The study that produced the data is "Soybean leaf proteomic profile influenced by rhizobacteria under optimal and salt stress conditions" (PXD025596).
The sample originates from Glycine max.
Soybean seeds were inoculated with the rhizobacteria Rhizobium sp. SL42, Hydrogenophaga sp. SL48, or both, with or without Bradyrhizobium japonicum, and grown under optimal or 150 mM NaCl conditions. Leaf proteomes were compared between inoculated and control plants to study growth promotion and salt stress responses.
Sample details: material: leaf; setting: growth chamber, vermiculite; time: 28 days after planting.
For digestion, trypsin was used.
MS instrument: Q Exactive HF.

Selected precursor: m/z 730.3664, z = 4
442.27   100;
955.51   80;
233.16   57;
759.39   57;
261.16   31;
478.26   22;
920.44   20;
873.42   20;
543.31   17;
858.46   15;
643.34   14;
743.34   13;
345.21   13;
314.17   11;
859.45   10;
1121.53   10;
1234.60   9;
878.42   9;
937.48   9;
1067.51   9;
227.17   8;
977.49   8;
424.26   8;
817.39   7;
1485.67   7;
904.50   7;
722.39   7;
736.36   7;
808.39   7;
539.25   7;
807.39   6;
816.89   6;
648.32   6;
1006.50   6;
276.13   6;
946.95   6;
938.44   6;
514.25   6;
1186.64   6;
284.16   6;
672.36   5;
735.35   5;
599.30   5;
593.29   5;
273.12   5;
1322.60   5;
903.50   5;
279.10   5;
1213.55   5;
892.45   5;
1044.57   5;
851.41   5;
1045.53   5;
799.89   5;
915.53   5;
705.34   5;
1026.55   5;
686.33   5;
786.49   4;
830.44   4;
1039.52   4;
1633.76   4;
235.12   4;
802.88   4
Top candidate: FLYDSSLPHHYLTGNFAPVSETPPTK, high, 90%
PTMs: none; Formula: C136H196N32O40; Precursor error: +2.7 ppm; Bond coverage: 11 of 25; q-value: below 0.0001
Ions assigned: 345.21 -> y3 | 442.27 -> y4 | 543.31 -> y5 | 672.36 -> y6 | 759.39 -> y7 | 858.46 -> y8 | 955.51 -> y9 | 478.26 -> y9 2+ | 1026.55 -> y10 | 261.16 -> b2 | 539.25 -> b4 | 873.42 -> b15 2+ | 946.95 -> b16 2+ | 808.39 -> b7-H2O | 807.39 -> b14-H2O 2+ | 938.44 -> b16-NH3 2+ | 233.16 -> a2 | 235.12 -> int(PH) | 273.12 -> int(TGN) | 279.10 -> int(YD) | 284.16 -> int(PVS) | 514.25 -> int(PVSET) | 648.32 -> int(PHHYL)
Apparently also in the isolation window: FGQEEETYNIVAAHGYFGR (3+, m/z 730.01): 599.30 -> y5 | 736.36 -> y6 | 878.42 -> y8 | 977.49 -> y9